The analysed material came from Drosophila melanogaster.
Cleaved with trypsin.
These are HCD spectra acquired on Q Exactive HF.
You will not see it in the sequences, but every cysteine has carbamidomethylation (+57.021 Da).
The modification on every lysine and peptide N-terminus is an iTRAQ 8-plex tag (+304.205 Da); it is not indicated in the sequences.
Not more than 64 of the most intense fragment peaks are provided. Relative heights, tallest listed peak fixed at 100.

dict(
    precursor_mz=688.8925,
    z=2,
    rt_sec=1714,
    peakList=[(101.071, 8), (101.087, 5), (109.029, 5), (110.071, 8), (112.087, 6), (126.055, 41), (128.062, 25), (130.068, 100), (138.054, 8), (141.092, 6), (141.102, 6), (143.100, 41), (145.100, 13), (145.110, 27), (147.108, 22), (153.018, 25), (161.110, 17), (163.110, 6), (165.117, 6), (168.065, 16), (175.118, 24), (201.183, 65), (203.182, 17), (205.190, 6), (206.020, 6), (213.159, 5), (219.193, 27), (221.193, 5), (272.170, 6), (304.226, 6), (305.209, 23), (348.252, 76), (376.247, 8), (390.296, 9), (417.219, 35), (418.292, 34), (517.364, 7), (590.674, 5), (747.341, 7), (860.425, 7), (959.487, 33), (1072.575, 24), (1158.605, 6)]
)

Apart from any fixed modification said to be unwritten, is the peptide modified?
No reportable modification.

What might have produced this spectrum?
1. IVITNDQNR [0.99]

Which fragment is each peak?
175.12 (y1), 417.22 (y3), 747.34 (y6), 860.43 (y7), 959.49 (y8), 418.29 (b1), 517.36 (b2), 390.30 (a1), 101.07 (imm. Q), 112.09 (imm. R-NH3)

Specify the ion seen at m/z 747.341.
Identity of m/z 747.341: y6 - the last 6 residues (TNDQNR), charge 1+.